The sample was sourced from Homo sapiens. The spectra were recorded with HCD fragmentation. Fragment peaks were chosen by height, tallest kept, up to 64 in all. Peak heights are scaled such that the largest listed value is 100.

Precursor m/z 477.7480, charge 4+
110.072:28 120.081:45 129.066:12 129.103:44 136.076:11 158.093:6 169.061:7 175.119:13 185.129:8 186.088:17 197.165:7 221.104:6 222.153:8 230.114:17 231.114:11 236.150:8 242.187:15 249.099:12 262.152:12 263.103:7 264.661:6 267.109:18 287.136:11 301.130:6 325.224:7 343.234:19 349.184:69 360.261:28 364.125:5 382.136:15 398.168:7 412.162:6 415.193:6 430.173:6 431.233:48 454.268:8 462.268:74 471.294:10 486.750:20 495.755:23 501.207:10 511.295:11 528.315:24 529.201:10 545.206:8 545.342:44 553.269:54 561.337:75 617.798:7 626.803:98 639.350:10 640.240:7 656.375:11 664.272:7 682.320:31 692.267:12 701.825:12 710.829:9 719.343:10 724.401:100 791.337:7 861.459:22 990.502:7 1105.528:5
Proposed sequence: KITQGQFDEHYVLSSR (confidence 0.99)
Calculated monoisotopic mass: 1906.9537 Da | Precursor error: +4.8 ppm | Matched intensity: 80% | Backbone bonds with an ion: 14 of 15 | Protein match: Creatine kinase S-type, mitochondrial (CKMT2, P17540) | Location: 149-164 | Measured neutral mass: 1906.963 Da
Fragment matches: {"175.119": "y(1)+ +R", "262.152": "y(2)+ +S", "349.184": "y(3)+ +S", "462.268": "y(4)+ +L", "561.337": "y(5)+ +V", "724.401": "y(6)+ +Y", "861.459": "y(7)+ +H", "431.233": "y(7)++", "990.502": "y(8)+ +E", "495.755": "y(8)++", "1105.528": "y(9)+ +D", "553.269": "y(9)++", "626.803": "y(10)++ +F", "719.343": "y(12)++ +GQ", "242.187": "b(2)+ +KI", "343.234": "b(3)+ +T", "471.294": "b(4)+ +Q", "236.150": "b(4)++", "528.315": "b(5)+ +G", "264.661": "b(5)++", "656.375": "b(6)+ +Q", "158.093": "y(1)-NH3+", "486.750": "y(8)-H2O++", "617.798": "y(10)-H2O++", "682.320": "y(11)-NH3++", "710.829": "y(12)-NH3++", "325.224": "b(3)-H2O+", "454.268": "b(4)-NH3+", "639.350": "b(6)-NH3+", "186.088": "internal-QG", "230.114": "internal-TQ", "249.099": "internal-EH-H2O", "263.103": "internal-FD", "267.109": "internal-EH", "287.136": "internal-TQG", "301.130": "internal-HY", "364.125": "internal-DEH-H2O", "382.136": "internal-DEH", "412.162": "internal-EHY-H2O", "415.193": "internal-TQGQ", "430.173": "internal-EHY", "529.201": "internal-FDEH", "110.072": "imm. H", "120.081": "imm. F", "136.076": "imm. Y"}